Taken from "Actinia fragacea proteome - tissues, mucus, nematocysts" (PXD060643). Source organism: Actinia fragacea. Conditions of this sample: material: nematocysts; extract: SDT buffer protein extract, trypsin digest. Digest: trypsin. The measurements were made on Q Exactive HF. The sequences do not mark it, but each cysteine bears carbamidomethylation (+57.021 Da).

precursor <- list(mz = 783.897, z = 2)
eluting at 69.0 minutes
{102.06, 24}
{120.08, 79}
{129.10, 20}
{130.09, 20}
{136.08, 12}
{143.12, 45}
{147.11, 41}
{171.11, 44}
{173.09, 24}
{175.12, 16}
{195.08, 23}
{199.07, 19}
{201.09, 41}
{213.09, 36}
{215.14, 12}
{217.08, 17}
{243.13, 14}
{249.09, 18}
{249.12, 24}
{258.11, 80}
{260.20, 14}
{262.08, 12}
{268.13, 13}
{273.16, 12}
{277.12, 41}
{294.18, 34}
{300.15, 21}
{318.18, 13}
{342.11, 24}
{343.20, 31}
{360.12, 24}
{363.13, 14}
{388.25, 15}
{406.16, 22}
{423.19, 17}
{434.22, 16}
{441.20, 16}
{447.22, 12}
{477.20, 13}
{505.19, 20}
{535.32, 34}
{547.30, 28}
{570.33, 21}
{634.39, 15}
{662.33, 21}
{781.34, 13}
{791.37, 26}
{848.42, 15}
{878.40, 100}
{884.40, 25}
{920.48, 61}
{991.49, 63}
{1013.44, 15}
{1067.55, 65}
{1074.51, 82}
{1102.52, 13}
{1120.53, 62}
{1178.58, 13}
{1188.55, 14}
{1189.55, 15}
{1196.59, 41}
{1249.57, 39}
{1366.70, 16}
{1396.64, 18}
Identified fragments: 147.11 y1 +K, 260.20 y2 +I, 388.25 y3 +Q, 535.32 y4 +F, 634.39 y5 +V, 920.48 y8 +GND, 1067.55 y9 +F, 1196.59 y10 +E, 1366.70 y12 +GL, 201.09 b2 +AE, 258.11 b3 +G, 129.10 y1-H2O, 130.09 y1-NH3, 1178.58 y10-H2O, 173.09 a2, 300.15 int(EGL), 447.22 int(GLEF), 102.06 imm E, 120.08 imm F
Top candidate: AEGLEFGNDVFQIK [0.99]
Molecular formula: C71H107N17O23
Bonds covered: 10 of 13
Protein match: mRNA (guanine-N(7))-methyltransferase (LOC116289651, A0A6P8HIP5)
Residues whose order the peaks leave open: A1-E2, G7-D9